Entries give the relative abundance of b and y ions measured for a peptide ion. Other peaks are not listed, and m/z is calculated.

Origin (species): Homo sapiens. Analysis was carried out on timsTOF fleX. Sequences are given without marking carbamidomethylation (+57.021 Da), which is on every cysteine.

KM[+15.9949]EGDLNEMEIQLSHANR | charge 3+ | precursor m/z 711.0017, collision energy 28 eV
360.199 12 y_3
469.762 84 y_8²⁺
497.258 72 y_4
584.290 56 y_5
597.244 22 b_10²⁺
599.803 45 y_10²⁺
690.313 38 b_6
697.374 100 y_6
717.816 55 b_12²⁺
721.346 56 y_12²⁺
804.356 70 b_7
825.433 47 y_7
933.398 86 b_8
938.517 10 y_8
978.943 53 b_17²⁺
1001.951 60 y_17²⁺

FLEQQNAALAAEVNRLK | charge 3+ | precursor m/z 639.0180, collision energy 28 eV
629.409 100 y_5
635.367 81 y_12²⁺
699.397 11 y_13²⁺
760.362 53 b_6
763.426 89 y_14²⁺
827.947 56 y_15²⁺
828.429 23 b_15²⁺
884.489 68 y_16²⁺
884.971 67 b_16²⁺
900.526 74 y_8
902.437 60 b_8
1015.521 48 b_9

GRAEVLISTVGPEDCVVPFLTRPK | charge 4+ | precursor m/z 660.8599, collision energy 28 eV
370.227 41 b_7²⁺
381.237 4 y_6²⁺
400.267 33 y_3
413.743 59 b_8²⁺
429.763 36 y_7²⁺
479.298 38 y_8²⁺
501.314 22 y_4
513.278 44 b_5
542.311 34 b_11²⁺
614.398 24 y_5
626.362 100 b_6
739.446 28 b_7
761.467 18 y_6
779.408 34 y_13²⁺
807.919 72 y_14²⁺
826.478 8 b_8
857.453 61 y_15²⁺
858.520 59 y_7
907.977 29 y_16²⁺
927.526 30 b_9
951.493 24 y_17²⁺
957.588 47 y_8
1026.594 10 b_10
1056.656 15 y_9
1083.616 16 b_11
1331.714 17 y_11

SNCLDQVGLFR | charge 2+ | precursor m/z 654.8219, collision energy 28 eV
202.082 88 b_2
322.187 75 y_2
435.271 35 y_3
475.197 57 b_4
492.293 82 y_4
590.224 65 b_5
591.361 10 y_5
718.282 48 b_6
719.420 100 y_6
817.351 48 b_7
834.447 86 y_7
874.372 44 b_8
947.531 59 y_8
987.456 75 b_9
1107.562 26 y_9

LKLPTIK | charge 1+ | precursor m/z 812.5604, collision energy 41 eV
361.245 88 y_3
452.323 58 b_4
553.371 100 b_5
571.381 93 y_5
666.455 42 b_6
699.476 91 y_6

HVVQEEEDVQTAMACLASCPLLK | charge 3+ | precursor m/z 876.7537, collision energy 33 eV
470.334 34 y_4
630.364 100 y_5
647.799 49 b_11²⁺
717.396 62 y_6
722.347 41 b_6
782.388 36 y_14²⁺
788.433 39 y_7
864.372 64 b_15²⁺
901.518 22 y_8
956.432 48 b_17²⁺
999.948 73 b_18²⁺
1061.548 49 y_9
1065.485 63 b_9
1132.585 50 y_10
1241.574 54 b_22²⁺

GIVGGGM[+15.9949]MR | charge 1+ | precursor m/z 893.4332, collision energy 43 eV
270.181 83 b_3
567.238 74 y_5
588.281 78 b_7
624.259 100 y_6
723.328 90 y_7

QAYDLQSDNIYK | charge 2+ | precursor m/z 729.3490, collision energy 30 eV
310.176 23 y_2
363.166 40 b_3
423.260 39 y_3
478.193 24 b_4
537.303 21 y_4
591.277 28 b_5
652.330 11 y_5
719.336 19 b_6
739.362 100 y_6
806.368 23 b_7
867.421 56 y_7
921.395 18 b_8
980.505 52 y_8
1035.438 9 b_9
1095.532 32 y_9
1148.522 8 b_10
1258.595 9 y_10
1311.585 12 b_11
1329.632 5 y_11

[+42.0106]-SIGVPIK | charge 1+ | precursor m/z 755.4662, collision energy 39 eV
300.155 64 b_3
357.250 100 y_3
399.224 14 b_4
456.318 24 y_4
496.277 22 b_5
513.340 12 y_5
626.424 12 y_6

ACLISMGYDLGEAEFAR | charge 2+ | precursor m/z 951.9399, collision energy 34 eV
345.159 33 b_3
393.224 39 y_3
458.243 36 b_4
522.267 26 y_4
545.275 32 b_5
593.304 7 y_5
676.316 44 b_6
722.347 27 y_6
733.337 38 b_7
779.368 31 y_7
892.452 100 y_8
896.400 15 b_8
1007.479 21 y_9
1011.427 31 b_9
1124.511 51 b_10
1170.543 9 y_10
1227.564 32 y_11
1310.576 8 b_12
1445.637 21 y_13

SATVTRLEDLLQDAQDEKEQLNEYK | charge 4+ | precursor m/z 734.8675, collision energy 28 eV
310.176 10 y_2
359.193 30 b_4
460.240 50 b_5
543.793 71 b_10²⁺
553.262 56 y_4
600.335 30 b_11²⁺
616.341 38 b_6
664.364 69 b_12²⁺
747.857 66 y_12²⁺
858.468 21 b_8
869.400 100 y_14²⁺
925.942 64 y_15²⁺
973.495 7 b_9
1039.997 45 y_17²⁺
1086.579 46 b_10
1199.663 40 b_11
1423.670 7 y_11

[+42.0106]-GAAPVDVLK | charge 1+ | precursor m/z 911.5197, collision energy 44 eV
359.265 100 y_3
474.292 36 y_4
553.262 98 b_6
652.330 35 b_7
765.414 18 b_8